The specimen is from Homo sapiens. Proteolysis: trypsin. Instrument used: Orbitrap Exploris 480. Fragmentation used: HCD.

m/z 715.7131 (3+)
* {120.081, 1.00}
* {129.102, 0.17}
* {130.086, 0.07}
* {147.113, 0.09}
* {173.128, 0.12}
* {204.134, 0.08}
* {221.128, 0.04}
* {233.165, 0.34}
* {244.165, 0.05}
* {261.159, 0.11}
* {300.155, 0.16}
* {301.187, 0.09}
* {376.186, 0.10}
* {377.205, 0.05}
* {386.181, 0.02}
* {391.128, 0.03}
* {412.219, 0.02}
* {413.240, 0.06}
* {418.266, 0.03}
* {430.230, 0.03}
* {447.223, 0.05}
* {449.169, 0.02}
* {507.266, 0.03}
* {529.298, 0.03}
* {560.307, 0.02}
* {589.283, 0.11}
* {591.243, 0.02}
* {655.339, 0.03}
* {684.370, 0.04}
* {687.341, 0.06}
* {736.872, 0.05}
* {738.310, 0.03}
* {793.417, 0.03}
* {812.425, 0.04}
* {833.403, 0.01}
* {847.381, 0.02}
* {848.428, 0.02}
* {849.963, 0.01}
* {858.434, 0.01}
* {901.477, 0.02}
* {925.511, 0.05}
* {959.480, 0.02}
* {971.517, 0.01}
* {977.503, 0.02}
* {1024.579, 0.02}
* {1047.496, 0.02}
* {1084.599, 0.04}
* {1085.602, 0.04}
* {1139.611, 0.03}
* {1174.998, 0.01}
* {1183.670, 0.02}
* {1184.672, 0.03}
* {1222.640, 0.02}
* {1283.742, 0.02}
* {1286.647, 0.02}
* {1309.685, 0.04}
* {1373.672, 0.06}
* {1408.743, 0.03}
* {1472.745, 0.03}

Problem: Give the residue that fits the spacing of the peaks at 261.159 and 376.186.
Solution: The spacing of 115.027 matches aspartate (D), whose residue mass is 115.027.

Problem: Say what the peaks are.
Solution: y(1) at 147.11, y(2) at 204.13, y(4) at 418.27, y(6) at 684.37, y(7) at 812.43, y(8) at 925.51, y(9) at 1024.58, y(10) at 1139.61, y(11) at 1286.65, y(12) at 1373.67, y(12)++ at 687.34, y(13) at 1472.75, y(13)++ at 736.87, y(14)++ at 793.42, y(15)++ at 849.96, b(2) at 261.16, b(3) at 376.19, b(4) at 447.22, b(5) at 560.31, y(1)-H2O at 129.10, y(1)-NH3 at 130.09, y(5)-H2O at 529.30, y(11)-CH4SO at 1222.64, y(12)-CH4SO++ at 655.34, y(13)-CH4SO at 1408.74, a(2) at 233.17, internal LDA at 300.16, internal LDAL at 413.24, internal VSM[Oxidation]D at 449.17, imm(F) at 120.08

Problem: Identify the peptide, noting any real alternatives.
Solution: {"FLDALIVSM[Oxidation]DVIQHETIGK": 0.99}

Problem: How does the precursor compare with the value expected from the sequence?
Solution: -0.6 ppm, based on a calculated m/z of 715.7135.

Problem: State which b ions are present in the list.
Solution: b2, b3, b4 and b5.

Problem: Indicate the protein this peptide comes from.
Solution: X-ray repair cross-complementing protein 5 (XRCC5, P13010), residues 107 to 125.